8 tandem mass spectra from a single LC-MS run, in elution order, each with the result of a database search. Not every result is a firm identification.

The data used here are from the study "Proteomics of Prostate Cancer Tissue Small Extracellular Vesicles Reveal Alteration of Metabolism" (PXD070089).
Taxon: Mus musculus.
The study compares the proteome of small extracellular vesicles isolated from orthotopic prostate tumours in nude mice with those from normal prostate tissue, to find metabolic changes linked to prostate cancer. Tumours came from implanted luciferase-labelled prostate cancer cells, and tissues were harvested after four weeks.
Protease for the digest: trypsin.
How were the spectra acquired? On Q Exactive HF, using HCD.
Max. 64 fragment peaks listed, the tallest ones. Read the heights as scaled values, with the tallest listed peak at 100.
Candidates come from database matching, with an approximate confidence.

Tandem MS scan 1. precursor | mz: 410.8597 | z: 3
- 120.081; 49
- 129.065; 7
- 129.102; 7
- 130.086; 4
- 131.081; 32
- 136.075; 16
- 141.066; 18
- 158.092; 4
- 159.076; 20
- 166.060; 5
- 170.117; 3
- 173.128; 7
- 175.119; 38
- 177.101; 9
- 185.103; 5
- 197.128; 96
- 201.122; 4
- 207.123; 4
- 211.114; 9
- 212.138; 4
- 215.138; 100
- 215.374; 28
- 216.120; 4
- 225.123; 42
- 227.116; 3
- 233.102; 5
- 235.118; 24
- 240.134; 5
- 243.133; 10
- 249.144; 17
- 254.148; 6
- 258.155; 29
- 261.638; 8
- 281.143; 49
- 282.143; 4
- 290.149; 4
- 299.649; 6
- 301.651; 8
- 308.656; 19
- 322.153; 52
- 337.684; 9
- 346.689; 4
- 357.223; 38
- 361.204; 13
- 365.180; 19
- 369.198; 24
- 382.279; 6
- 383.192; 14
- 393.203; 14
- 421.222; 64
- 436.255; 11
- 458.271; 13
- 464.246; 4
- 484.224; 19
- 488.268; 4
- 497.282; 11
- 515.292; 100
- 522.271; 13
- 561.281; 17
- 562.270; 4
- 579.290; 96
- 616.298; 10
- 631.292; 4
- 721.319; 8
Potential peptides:
1) PHYTTFDGHR (weak)
Observed mass: 1229.557 Da
Peak labels: [(120.081, "Imm-F"), (136.075, "Imm-Y"), (158.092, "y1-NH3"), (175.119, "y1"), (185.103, "y3++"), (207.123, "a2"), (235.118, "b2"), (369.198, "y3"), (484.224, "y4"), (631.292, "y5")]

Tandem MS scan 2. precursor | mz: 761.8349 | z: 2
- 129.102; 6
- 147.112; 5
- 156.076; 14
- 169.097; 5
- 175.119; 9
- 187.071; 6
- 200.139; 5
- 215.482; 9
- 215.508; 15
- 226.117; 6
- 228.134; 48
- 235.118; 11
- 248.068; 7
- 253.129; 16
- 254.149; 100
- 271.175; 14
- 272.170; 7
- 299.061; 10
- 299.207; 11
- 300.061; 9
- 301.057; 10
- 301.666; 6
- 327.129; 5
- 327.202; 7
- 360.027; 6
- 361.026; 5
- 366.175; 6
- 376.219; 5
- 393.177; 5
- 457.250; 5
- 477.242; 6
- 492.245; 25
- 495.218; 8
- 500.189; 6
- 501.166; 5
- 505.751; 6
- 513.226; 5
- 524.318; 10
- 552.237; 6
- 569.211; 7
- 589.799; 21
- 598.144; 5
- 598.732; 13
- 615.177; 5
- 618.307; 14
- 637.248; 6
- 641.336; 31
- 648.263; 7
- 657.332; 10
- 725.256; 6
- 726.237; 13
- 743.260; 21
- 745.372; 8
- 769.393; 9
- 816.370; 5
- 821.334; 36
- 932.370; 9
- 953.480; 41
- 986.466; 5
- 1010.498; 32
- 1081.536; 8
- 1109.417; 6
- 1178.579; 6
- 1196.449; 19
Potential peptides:
1) GGLVSC[+57.0215]QPSHC[+57.0215]SPH (strong)
PTMs: carbamidomethylation on C6 and carbamidomethylation on C11
Matched intensity: 28%
Observed mass: 1521.655 Da
Termini: one end was not made by the enzyme
Residues whose order the peaks leave open: G1-L3, C6-Q7, P8-S9, C11-S12
Peak labels: [(156.076, "y1"), (200.139, "a3"), (228.134, "b3"), (235.118, "y2-H2O"), (253.129, "y2"), (299.207, "a4"), (327.202, "b4"), (500.189, "y4"), (569.211, "PSHC[+57.0215]S internal"), (598.732, "y10++"), (637.248, "y5"), (648.263, "y11++"), (821.334, "y7"), (932.370, "y8-NH3"), (1109.417, "y9"), (1196.449, "y10")]

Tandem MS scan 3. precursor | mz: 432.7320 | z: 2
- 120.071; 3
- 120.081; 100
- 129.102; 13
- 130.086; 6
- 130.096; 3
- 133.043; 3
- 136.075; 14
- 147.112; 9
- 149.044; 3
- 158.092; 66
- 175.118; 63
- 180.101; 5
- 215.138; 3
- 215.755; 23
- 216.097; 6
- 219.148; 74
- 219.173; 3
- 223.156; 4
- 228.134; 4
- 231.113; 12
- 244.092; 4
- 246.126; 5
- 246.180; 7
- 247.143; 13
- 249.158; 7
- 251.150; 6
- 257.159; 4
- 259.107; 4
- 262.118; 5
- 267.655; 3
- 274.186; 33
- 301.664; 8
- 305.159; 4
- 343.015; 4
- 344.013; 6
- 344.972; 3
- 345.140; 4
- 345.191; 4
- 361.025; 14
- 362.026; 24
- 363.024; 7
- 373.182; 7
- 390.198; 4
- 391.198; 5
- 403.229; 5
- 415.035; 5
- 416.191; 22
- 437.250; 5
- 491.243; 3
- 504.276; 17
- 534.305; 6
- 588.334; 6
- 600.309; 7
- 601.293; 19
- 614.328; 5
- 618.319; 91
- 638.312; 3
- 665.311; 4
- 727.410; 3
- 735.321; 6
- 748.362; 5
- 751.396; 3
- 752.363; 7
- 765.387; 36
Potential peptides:
1) VFNTEVR (very strong)
PTMs: none
Matched intensity: 64%
Observed mass: 863.449 Da
Termini: one end was not made by the enzyme
Residues whose order the peaks leave open: none
Peak labels: [(120.081, "Imm-F"), (158.092, "y1-NH3"), (175.118, "y1"), (216.097, "NT internal"), (219.148, "a2"), (247.143, "b2"), (257.159, "y2-NH3"), (262.118, "FN internal"), (274.186, "y2"), (345.140, "NTE internal"), (403.229, "y3"), (504.276, "y4"), (600.309, "y5-H2O"), (601.293, "y5-NH3"), (618.319, "y5"), (748.362, "y6-NH3"), (765.387, "y6")]

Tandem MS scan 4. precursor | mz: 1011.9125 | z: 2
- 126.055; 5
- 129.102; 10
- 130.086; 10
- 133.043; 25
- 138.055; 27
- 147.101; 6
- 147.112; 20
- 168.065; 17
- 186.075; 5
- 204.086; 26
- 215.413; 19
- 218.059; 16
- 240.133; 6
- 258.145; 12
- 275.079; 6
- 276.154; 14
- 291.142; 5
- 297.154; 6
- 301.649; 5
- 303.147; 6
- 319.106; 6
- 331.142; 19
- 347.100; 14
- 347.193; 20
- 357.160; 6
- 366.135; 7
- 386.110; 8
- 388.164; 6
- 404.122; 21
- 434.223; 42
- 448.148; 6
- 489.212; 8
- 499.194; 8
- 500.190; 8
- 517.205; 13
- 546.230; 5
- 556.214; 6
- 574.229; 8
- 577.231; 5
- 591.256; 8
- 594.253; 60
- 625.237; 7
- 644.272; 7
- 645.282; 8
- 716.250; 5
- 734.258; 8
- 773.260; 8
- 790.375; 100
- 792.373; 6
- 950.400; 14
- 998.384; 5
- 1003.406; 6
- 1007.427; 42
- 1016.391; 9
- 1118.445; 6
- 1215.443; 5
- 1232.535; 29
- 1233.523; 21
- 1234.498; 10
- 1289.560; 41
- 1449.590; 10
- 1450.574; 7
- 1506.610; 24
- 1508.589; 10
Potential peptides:
1) LGC[+57.0215]GEGC[+57.0215]GPQGC[+57.0215]PVC[+57.0215]SAEK (very strong)
PTMs: carbamidomethylation on C3, carbamidomethylation on C7, carbamidomethylation on C12 and carbamidomethylation on C15
Matched intensity: 76%
Observed mass: 2021.810 Da
Termini: one end was not made by the enzyme
Residues whose order the peaks leave open: L1-C3, P9-Q10, P13-V14
Peak labels: [(129.102, "y1-H2O"), (130.086, "y1-NH3"), (133.043, "Imm-C(cam)"), (147.112, "y1"), (218.059, "GC[+57.0215] internal"), (258.145, "y2-H2O"), (275.079, "GC[+57.0215]G internal"), (276.154, "y2"), (303.147, "a3"), (319.106, "C[+57.0215]SA internal"), (331.142, "b3"), (347.100, "C[+57.0215]GE internal"), (347.193, "y3"), (357.160, "C[+57.0215]PV internal"), (388.164, "b4"), (404.122, "GC[+57.0215]GE internal"), (434.223, "y4"), (448.148, "C[+57.0215]SAE internal"), (489.212, "a5"), (499.194, "b5-H2O"), (517.205, "b5"), (546.230, "a6"), (556.214, "b6-H2O"), (574.229, "b6"), (577.231, "y5-NH3"), (594.253, "y5"), (644.272, "PVC[+57.0215]SAE internal"), (645.282, "y12++"), (716.250, "b7-H2O"), (734.258, "b7"), (773.260, "b8-H2O"), (790.375, "y7"), (950.400, "y8"), (998.384, "b10-H2O"), (1007.427, "y9"), (1016.391, "b10"), (1118.445, "y10-NH3"), (1215.443, "b12-H2O"), (1232.535, "y11"), (1289.560, "y12"), (1449.590, "y13"), (1506.610, "y14")]

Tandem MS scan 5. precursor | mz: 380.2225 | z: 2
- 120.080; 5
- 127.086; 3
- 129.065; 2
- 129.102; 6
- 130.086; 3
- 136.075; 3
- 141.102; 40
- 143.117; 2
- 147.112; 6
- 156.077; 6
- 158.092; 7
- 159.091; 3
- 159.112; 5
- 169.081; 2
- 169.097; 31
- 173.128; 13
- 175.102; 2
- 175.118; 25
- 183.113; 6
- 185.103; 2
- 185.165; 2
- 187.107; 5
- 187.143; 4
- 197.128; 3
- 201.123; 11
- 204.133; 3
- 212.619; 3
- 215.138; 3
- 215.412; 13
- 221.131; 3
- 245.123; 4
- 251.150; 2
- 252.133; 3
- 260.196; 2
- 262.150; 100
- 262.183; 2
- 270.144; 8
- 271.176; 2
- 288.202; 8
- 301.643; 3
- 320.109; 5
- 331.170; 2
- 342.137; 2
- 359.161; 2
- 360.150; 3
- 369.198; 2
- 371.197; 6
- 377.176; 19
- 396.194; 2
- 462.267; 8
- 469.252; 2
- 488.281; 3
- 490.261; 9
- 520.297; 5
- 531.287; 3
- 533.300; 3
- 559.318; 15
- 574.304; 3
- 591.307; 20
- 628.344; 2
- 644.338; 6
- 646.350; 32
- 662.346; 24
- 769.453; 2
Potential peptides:
1) ISAAELR (weak)
2) ISVGDLR (weak)
3) LSPSSLR (very weak)
More than one peptide fits the precursor and some of the fragments.
Observed mass: 758.430 Da
Peak labels (first sequence): [(158.092, "y1-NH3"), (173.128, "a2"), (175.118, "y1"), (183.113, "b2-H2O"), (201.123, "b2"), (271.176, "y2-NH3"), (288.202, "y2"), (488.281, "y4"), (559.318, "y5"), (628.344, "y6-H2O"), (646.350, "y6")]

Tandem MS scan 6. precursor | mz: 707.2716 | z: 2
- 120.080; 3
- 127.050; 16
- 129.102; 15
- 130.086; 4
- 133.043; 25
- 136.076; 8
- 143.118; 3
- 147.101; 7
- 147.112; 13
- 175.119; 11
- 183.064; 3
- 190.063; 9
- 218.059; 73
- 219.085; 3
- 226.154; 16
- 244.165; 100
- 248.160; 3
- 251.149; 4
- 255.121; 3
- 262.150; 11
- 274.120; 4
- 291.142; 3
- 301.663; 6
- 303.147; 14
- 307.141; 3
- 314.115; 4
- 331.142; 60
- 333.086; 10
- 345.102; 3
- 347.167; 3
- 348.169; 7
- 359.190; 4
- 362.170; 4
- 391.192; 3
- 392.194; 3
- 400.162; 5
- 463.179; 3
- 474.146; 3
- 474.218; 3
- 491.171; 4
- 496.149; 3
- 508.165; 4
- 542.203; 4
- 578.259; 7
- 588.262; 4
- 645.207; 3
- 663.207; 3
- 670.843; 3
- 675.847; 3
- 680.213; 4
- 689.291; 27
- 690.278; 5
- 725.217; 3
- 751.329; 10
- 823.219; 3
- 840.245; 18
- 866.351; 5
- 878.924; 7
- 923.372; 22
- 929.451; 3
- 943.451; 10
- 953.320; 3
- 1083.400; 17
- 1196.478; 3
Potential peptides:
1) C[+57.0215]GLC[+57.0215]GDYNDDPK (very strong)
PTMs: carbamidomethylation on C1 and carbamidomethylation on C4
Matched intensity: 68%
Observed mass: 1412.529 Da
Termini: one end was not made by the enzyme
Residues whose order the peaks leave open: C1-G2
Peak labels: [(129.102, "y1-H2O"), (130.086, "y1-NH3"), (133.043, "a1"), (136.076, "Imm-Y"), (147.112, "y1"), (190.063, "a2"), (218.059, "b2"), (226.154, "y2-H2O"), (244.165, "y2"), (274.120, "LC[+57.0215] internal"), (303.147, "a3"), (331.142, "b3"), (333.086, "C[+57.0215]GD internal"), (345.102, "NDD internal"), (359.190, "y3"), (463.179, "a4"), (474.218, "y4"), (491.171, "b4"), (496.149, "C[+57.0215]GDY internal"), (508.165, "DYND internal"), (542.203, "y9++"), (588.262, "y5"), (645.207, "b6-H2O"), (751.329, "y6"), (866.351, "y7"), (923.372, "y8"), (1083.400, "y9"), (1196.478, "y10")]

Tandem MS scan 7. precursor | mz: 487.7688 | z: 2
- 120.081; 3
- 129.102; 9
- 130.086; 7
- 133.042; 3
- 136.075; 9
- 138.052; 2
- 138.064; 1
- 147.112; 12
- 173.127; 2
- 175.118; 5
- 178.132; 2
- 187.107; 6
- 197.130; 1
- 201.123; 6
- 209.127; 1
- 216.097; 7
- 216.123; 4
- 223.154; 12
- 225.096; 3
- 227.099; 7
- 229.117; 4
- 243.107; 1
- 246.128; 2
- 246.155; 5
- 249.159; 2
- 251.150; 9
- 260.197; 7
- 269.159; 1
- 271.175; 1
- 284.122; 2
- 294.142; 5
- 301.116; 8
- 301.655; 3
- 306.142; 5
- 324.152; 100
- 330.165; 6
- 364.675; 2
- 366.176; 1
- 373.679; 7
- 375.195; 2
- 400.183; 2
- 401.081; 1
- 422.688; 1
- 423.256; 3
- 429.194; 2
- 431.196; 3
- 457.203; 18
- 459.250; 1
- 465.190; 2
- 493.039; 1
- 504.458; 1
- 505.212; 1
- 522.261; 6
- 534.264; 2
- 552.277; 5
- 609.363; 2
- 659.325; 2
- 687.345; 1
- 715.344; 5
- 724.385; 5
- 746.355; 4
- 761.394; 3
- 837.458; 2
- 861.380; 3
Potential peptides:
1) HLN[+0.9840]SVYLK (very strong)
PTMs: deamidation on N3
Matched intensity: 26%
Observed mass: 973.523 Da
Residues whose order the peaks leave open: S4-V5
Peak labels: [(129.102, "y1-H2O"), (130.086, "y1-NH3"), (136.075, "Imm-Y"), (147.112, "y1"), (223.154, "a2"), (251.150, "b2"), (260.197, "y2"), (366.176, "b3"), (423.256, "y3"), (534.264, "b5-H2O"), (552.277, "b5"), (609.363, "y5"), (687.345, "a6"), (715.344, "b6"), (724.385, "y6"), (837.458, "y7")]

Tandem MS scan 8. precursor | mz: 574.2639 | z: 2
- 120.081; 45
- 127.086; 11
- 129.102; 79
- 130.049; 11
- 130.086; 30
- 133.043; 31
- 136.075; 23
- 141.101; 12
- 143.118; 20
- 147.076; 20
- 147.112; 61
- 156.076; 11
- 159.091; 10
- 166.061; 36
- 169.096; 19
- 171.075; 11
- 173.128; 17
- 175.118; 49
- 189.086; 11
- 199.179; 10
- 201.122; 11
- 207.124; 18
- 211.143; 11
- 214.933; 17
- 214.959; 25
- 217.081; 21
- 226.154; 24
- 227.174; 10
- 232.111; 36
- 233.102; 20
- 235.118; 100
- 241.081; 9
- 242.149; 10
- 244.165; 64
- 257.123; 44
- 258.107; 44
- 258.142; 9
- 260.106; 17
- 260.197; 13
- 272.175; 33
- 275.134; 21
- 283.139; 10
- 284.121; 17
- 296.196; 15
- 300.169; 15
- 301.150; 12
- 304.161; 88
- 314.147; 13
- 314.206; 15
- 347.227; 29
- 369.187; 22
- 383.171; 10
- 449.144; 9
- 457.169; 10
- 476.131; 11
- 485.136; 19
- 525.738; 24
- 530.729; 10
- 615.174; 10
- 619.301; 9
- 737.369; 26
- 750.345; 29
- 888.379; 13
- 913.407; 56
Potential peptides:
1) PHYMSLDER (very strong)
PTMs: none
Matched intensity: 26%
Observed mass: 1146.513 Da
Termini: one end was not made by the enzyme
Residues whose order the peaks leave open: S5-D7
Peak labels: [(136.075, "Imm-Y"), (175.118, "y1"), (207.124, "a2"), (235.118, "b2"), (301.150, "y5-H2O++"), (304.161, "y2"), (525.738, "y8++"), (619.301, "y5"), (750.345, "y6"), (913.407, "y7")]